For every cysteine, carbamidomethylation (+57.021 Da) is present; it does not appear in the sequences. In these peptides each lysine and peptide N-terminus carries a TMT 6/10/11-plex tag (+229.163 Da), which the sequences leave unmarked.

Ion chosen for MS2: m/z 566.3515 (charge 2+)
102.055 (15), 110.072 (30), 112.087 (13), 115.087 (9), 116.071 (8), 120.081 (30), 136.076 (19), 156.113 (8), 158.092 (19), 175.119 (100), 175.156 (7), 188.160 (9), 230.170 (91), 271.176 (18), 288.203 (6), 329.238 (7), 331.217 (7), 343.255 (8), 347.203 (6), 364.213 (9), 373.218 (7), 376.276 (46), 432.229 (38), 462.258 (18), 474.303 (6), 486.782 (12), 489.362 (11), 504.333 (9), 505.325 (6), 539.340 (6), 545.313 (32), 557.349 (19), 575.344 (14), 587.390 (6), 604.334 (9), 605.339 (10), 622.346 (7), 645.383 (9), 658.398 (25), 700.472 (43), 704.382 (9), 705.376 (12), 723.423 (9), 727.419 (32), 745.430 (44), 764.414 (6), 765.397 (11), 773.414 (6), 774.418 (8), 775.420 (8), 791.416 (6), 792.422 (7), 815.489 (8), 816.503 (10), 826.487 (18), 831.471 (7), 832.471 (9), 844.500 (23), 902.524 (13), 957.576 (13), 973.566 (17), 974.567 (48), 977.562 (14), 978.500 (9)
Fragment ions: 175.119 = y1, 230.170 = tag ion, 745.430 = b5, 700.472 = y6, 432.229 = b2, 727.419 = b5-H2O, 545.313 = b3, 658.398 = b4, 844.500 = b6, 158.092 = y1-NH3, 557.349 = p-H2O++, 271.176 = y2-NH3, 826.487 = b6-H2O, 112.087 = immonium R-NH3, 957.576 = b7, 816.503 = a6, 474.303 = y4, 288.203 = y2, 587.390 = y5
Rank 1: SDLISVLR [very high]
Modified residues: only the fixed ones
Formula: C47[13C]4H91N12[15N]O15
Theoretical neutral mass: 1130.6862 Da
Error: +2.0 ppm
Matched intensity: 51%
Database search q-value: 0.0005
Precursor neutral mass: 1130.688 Da
Order taken from the database: S1-D2

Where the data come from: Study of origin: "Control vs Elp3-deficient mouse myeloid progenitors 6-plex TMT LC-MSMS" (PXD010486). Organism: Mus musculus. Recorded for this sample: material: bone marrow myeloid progenitor cells (Lineage- Sca1- Kit+); genotypes mixed: control (Elp3 floxed) and Elp3-deficient (Elp3 floxed vav-iCre), 3 each. The peptides come from proteins digested with trypsin. Tandem mass spectra were obtained on Q Exactive.